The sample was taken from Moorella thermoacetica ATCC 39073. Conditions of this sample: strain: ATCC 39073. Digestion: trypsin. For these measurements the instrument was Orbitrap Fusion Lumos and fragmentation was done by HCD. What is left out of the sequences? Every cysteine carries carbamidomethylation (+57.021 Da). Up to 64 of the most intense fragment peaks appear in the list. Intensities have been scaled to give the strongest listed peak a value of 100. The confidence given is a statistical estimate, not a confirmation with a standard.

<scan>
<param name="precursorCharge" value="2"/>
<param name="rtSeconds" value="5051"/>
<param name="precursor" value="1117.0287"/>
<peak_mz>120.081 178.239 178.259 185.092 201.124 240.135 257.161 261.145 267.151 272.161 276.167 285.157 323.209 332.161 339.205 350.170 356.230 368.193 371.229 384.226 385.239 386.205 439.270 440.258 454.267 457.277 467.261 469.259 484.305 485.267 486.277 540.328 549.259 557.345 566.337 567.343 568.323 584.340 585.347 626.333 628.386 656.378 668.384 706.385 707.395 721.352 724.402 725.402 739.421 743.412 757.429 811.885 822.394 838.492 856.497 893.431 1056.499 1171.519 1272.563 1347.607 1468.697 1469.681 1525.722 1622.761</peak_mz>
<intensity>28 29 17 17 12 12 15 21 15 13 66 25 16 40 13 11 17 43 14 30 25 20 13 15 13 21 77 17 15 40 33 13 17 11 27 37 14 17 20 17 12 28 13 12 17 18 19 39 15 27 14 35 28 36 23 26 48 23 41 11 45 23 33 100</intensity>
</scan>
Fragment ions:
- 120.081: F immonium
- 185.092: b2-18
- 276.167: y2
- 332.161: b3-18
- 350.170: b3
- 549.259: y5
- 721.352: y7
- 811.885: y16^2+
- 822.394: y8
- 893.431: y9
- 1056.499: y10
- 1171.519: y11
- 1272.563: y12
- 1468.697: y14
- 1525.722: y15
- 1622.761: y16
Hits:
1. TTFFNPGPVTDYATATASDTR, probability 99%
Mods: none; Molecular formula: C98H145N25O35; Share of listed intensity explained: 36%; Cleavages seen: 12 of 20; Order not shown by the fragments: T1-F3, F4-N5, P8-V9, A15-T16, A17-D19, T20-R21